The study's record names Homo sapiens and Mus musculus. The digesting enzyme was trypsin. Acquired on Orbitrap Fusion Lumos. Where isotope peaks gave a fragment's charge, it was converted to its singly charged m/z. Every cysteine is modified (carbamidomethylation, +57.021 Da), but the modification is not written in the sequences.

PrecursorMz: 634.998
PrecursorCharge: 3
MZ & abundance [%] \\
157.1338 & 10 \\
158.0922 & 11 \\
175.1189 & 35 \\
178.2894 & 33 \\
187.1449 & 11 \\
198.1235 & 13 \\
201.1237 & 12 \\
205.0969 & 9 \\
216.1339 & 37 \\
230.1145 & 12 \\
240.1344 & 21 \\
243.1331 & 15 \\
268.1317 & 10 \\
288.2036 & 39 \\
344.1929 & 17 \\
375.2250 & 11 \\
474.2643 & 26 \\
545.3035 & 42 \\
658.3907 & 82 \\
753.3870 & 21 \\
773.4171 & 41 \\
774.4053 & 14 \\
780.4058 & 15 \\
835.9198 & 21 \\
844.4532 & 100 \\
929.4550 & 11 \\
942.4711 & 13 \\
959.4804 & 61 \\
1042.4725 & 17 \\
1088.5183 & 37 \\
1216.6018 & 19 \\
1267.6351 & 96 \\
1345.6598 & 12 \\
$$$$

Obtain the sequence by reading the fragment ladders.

Precursor: m/z 634.998; charge: 3+; neutral mass: 1901.972 Da.

y series, read from the C-terminus, beginning at water plus a proton (19.018):
y1 175.1189: +156.1011 = R
y2 288.2036: +113.0847 = L/I
y(n) 474.2643: +186.0607 = a gap (could be W, or A + D, or E + G, in either order)
y(n) 545.3035: +71.0392 = A
y(n) 658.3907: +113.0872 = L/I
y(n) 773.4171: +115.0264 = D
y(n) 844.4532: +71.0361 = A
y(n) 959.4804: +115.0272 = possibly D
y(n) 1088.5183: +129.0379 = E
y(n) 1216.6018: +128.0835 = K
y(n) 1345.6598: +129.0580 = E
From the end of the y ladder to the whole peptide (MH+): 557.32 = a gap (residues unknown)

b ions, from the N-terminus, starting at a proton (1.007):
b2 216.1339: +215.1266 = a gap (could be K + S, in either order)
b3 344.1929: +128.0590 = Q

Across the two ladders, b 344.1929 to the complement of y 1345.6598: 214.13 = a gap (could be L/I + T, in either order)

Combined: [215.1266 Da]Q[214.13 Da]EKE[115.0272 Da]ADLA[186.0607 Da]LR. These steps give only the mass of each gap. L is written for L/I.

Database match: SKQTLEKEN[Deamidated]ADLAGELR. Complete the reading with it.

The gap of 215.1266 is SK, calculated 215.127.
The gap of 214.13 is TL, calculated 214.132.
The gap of 115.0272 is N[Deamidated], calculated 115.027.
The gap of 186.0607 is GE, calculated 186.064.
The whole peptide comes to 1901.969 Da, against 1901.972 measured.

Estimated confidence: very strong, 99%
Assigned peaks: 844.45 y8+, 658.39 y6+, 959.48 y9+, 545.30 y5+, 773.42 y7+, 288.20 y2+, 1088.52 y10+, 216.13 b2+, 175.12 y1+, 474.26 y4+, 835.92 y15-NH3++, 1216.60 y11+, 344.19 b3+, 243.13 int(LE), 780.41 y14++, 198.12 b2-H2O+, 230.11 int(QT), 1345.66 y12+, 158.09 y1-NH3+